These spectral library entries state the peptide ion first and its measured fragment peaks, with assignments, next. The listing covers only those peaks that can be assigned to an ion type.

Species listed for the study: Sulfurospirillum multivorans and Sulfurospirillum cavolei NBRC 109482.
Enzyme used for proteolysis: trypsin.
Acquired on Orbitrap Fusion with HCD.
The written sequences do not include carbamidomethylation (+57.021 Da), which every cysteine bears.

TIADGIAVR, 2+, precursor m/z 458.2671
	'143.118': 4 (GI-CO internal)
	'158.092': 1 (y1-NH3)
	'171.113': 2 (GI internal)
	'175.119': 7 (y1)
	'185.129': 1 (IA internal)
	'187.144': 100 (a2)
	'215.139': 16 (b2)
	'242.150': 3 (GIA internal)
	'244.093': 1 (ADG internal)
	'257.161': 2 (y2-NH3)
	'286.176': 1 (b3)
	'328.198': 3 (y3-NH3)
	'345.224': 4 (y3)
	'357.177': 2 (IADG internal)
	'515.330': 33 (y5)
	'630.358': 15 (y6)
	'683.385': 2 (y7-H2O)
	'684.366': 1 (y7-NH3)
	'701.395': 84 (y7)
	'814.480': 2 (y8)
Est. probability: 0.99

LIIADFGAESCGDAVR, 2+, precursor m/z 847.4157
	'120.081': 12 (immonium F)
	'157.134': 14 (IA-CO internal)
	'175.119': 16 (y1)
	'185.128': 26 (IA internal)
	'199.181': 79 (a2)
	'227.175': 100 (b2)
	'274.187': 4 (y2)
	'298.212': 8 (IIA internal)
	'300.155': 32 (IAD internal)
	'334.139': 4 (ADF internal)
	'340.259': 22 (b3)
	'345.224': 20 (y3)
	'391.161': 5 (ADFG internal)
	'411.297': 6 (b4)
	'413.240': 16 (IIAD internal)
	'447.224': 9 (IADF internal)
	'517.273': 9 (y5)
	'526.323': 9 (b5)
	'584.756': 4 (y11^2)
	'677.304': 11 (y6)
	'764.336': 39 (y7)
	'893.379': 34 (y8)
	'964.416': 29 (y9)
	'1003.429': 4 (y10-H2O)
	'1021.438': 92 (y10)
	'1168.506': 50 (y11)
	'1283.533': 46 (y12)
	'1354.570': 54 (y13)
	'1467.654': 21 (y14)
Est. probability: 0.99